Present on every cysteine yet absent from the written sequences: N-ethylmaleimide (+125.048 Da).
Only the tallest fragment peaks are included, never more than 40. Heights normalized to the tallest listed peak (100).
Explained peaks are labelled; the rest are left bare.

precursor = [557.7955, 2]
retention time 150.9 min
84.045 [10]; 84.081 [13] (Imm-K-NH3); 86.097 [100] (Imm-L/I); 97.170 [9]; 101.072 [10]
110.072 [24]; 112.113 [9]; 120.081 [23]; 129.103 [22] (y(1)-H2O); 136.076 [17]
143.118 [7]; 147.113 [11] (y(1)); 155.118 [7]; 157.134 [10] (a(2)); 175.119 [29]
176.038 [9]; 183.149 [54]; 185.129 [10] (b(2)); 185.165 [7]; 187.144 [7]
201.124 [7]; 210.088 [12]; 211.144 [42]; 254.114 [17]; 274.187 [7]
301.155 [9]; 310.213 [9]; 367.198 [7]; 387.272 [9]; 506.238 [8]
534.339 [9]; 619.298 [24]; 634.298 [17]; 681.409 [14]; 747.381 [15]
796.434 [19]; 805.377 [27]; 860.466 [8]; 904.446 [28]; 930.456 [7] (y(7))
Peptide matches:
* LAVLDDCIK | 0.90
Molecular formula: C49H83N11O16S; Monoisotopic mass: 1113.5740 Da; Precursor mass error: +2.2 ppm; Intensity explained: 25%; Cleavages seen: 2 of 8; Protein match: Tripeptidyl-peptidase 2 (TppII, Q9V6K1); Residues: 1341-1349; Observed mass: 1113.576 Da

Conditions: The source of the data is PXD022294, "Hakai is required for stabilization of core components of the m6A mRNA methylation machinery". Source organism: Drosophila melanogaster. Recorded for this sample: strain: S2R+; material: cells; genotype: control knockdown (lacZ dsRNA). Peptides were produced with trypsin as the protease. Run on Q Exactive Plus, fragmented with HCD.